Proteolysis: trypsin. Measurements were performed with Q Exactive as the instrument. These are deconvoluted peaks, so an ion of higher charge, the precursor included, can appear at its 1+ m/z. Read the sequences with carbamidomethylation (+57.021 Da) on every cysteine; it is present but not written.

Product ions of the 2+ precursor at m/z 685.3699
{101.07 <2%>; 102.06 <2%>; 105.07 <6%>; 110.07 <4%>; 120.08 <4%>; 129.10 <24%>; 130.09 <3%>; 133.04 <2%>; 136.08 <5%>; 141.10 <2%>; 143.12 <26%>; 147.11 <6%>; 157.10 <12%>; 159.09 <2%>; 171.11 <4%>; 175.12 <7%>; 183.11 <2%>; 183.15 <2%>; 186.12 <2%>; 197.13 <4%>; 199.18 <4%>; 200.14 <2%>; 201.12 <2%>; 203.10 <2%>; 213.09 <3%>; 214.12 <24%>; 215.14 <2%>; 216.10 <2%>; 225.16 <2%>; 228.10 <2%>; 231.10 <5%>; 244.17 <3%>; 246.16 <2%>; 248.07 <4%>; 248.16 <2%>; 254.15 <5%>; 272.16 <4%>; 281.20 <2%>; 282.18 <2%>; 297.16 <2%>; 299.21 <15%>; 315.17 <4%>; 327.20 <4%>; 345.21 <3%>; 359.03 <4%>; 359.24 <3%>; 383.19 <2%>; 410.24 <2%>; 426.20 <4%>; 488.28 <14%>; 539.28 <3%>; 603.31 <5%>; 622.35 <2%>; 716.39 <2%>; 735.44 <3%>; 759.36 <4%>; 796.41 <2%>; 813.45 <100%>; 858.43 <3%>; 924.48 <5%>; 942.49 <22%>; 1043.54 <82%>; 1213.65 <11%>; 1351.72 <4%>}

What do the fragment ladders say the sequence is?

The 2+ precursor ion, m/z 685.3699, has neutral mass 1368.725 Da.

y series read C-terminus first; origin at water plus a proton (19.018):
y1 175.12: +156.10 = R
y2 246.16: +71.04 = A
y3 359.24: +113.08 = L/I
y4 488.28: +129.04 = E
y5 603.31: +115.03 = D
y6 716.39: +113.08 = L/I
y7 813.45: +97.06 = P
y8 942.49: +129.04 = E
y9 1043.54: +101.05 = T
y11 1213.65: +170.11 = maybe A + V, or G + L/I; order not shown
How far from the last y ion to MH+? 156.08 = maybe R, or G + V; order not shown

b ladder as read from the N-terminus, with a proton (1.007) as the base:
b ion 157.10: +156.09 = maybe R, or G + V; order not shown
b ion 214.12: +57.02 = G
b ion 327.20: +113.08 = L/I

These singly charged ions give only part of the sequence: <156.09>GLTEPLDELAR. L = Leu or Ile.

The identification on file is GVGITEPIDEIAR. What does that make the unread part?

GV accounts for the 156.09 gap (calc. 156.090).
The whole peptide comes to 1368.725 Da, against 1368.725 measured.

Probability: 99%
Fragment annotation: 175.12 -> y1; 246.16 -> y2; 359.24 -> y3; 488.28 -> y4; 603.31 -> y5; 716.39 -> y6; 813.45 -> y7; 942.49 -> y8; 1043.54 -> y9; 1213.65 -> y11; 157.10 -> b2; 214.12 -> b3; 327.20 -> b4; 796.41 -> y7-NH3; 924.48 -> y8-H2O; 410.24 -> b5-H2O; 539.28 -> b6-H2O; 129.10 -> a2; 186.12 -> a3; 299.21 -> a4; 143.12 -> internal GI-CO; 171.11 -> internal GI; 197.13 -> internal IT-H2O; 203.10 -> internal TE-CO; 213.09 -> internal TE-H2O; 215.14 -> internal IT; 231.10 -> internal TE; 254.15 -> internal GIT-H2O; 272.16 -> internal GIT; 102.06 -> E immonium